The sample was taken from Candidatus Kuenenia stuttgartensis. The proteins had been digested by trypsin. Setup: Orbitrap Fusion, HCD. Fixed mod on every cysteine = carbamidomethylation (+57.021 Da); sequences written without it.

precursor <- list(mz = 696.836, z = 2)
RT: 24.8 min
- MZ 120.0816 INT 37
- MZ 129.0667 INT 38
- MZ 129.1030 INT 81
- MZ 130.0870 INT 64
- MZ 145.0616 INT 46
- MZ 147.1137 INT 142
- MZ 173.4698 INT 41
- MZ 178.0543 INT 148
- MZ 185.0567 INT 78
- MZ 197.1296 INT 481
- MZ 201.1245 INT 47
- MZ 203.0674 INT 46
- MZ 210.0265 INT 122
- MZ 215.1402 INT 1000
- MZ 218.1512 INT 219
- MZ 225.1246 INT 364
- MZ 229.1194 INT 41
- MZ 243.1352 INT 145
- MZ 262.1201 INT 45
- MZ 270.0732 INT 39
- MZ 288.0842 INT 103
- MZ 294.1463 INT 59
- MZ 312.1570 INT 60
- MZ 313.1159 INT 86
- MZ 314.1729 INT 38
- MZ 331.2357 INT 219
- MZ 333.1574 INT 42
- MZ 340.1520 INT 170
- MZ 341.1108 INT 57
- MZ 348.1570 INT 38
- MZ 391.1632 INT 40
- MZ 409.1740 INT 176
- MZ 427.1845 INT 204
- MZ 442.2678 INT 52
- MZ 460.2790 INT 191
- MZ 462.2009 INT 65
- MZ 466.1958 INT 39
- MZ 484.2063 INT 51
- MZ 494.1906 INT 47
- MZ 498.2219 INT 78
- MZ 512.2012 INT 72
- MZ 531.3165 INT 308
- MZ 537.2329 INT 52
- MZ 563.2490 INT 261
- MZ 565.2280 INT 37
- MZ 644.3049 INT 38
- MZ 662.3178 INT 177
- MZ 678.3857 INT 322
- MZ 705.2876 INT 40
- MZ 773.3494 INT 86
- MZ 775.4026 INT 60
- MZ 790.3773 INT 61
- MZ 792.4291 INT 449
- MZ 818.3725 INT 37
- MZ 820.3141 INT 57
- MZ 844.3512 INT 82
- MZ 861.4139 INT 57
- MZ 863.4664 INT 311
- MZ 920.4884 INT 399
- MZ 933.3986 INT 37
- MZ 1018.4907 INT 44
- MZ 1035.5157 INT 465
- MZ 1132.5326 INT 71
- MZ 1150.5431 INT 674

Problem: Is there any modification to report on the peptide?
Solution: Yes, modified as follows: deamidation on N4.

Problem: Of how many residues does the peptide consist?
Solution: Residue count: 13.

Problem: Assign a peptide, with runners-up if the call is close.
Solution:
- ELDN(+0.98)GANFAELAK (99%)

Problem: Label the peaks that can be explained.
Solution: 120.08: Imm-F | 129.07: GA internal | 129.10: y(1)-H2O | 130.09: y(1)-NH3 | 147.11: y(1) | 201.12: y(2)-NH3 | 215.14: a(2) | 218.15: y(2) | 225.12: b(2)-H2O | 229.12: LD internal | 243.14: b(2) | 262.12: NF internal | 288.08: DN(+0.98)G internal | 314.17: AEL internal | 331.24: y(3) | 333.16: ANF internal | 340.15: b(3)-H2O | 348.16: FAE internal | 442.27: y(4)-H2O | 460.28: y(4) | 462.20: NFAE internal | 512.20: b(5)-H2O | 531.32: y(5) | 678.39: y(6) | 775.40: y(7)-NH3 | 792.43: y(7) | 844.35: b(8)-H2O | 863.47: y(8) | 920.49: y(9) | 933.40: b(9) | 1018.49: y(10)-NH3 | 1035.52: y(10) | 1132.53: y(11)-H2O | 1150.54: y(11)